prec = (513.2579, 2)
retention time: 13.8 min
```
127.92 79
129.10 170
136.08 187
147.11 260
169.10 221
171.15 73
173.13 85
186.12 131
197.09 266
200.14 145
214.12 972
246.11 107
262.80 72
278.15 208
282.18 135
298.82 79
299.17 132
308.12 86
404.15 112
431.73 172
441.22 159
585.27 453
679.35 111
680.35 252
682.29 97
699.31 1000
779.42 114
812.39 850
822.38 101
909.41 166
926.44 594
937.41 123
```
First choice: VNINGSYMK - high
Modifications: none; Monoisotopic mass: 1024.5012 Da; Error: +0.1 ppm; Matched intensity: 71%; Bonds covered: 7 of 8; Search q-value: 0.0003; Protein: IMP dehydrogenase (CPZ25_008460, A0A4P9C9K0); Residues whose order the peaks leave open: G5-S6
Annotation:
* 147.11 = y1 +K
* 278.15 = y2 +M
* 441.22 = y3 +Y
* 585.27 = y5 +GS
* 699.31 = y6 +N
* 812.39 = y7 +I
* 926.44 = y8 +N
* 214.12 = b2 +VN
* 129.10 = y1-H2O
* 682.29 = y6-NH3
* 909.41 = y8-NH3
* 197.09 = b2-NH3
* 186.12 = a2
* 136.08 = imm(Y)

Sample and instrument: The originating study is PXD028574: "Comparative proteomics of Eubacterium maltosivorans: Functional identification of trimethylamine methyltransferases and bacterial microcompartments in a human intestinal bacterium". The sample analysed here came from Eubacterium maltosivorans. Conditions of this sample: material: cells; medium: basal medium with 2.5 g/L peptone and 2.5 g/L yeast extract; treatment: carnitine; dose: 20 mM; time: late exponential phase. Proteolytic enzyme: trypsin. Fragment spectra were generated by HCD and measured on Orbitrap Exploris 480.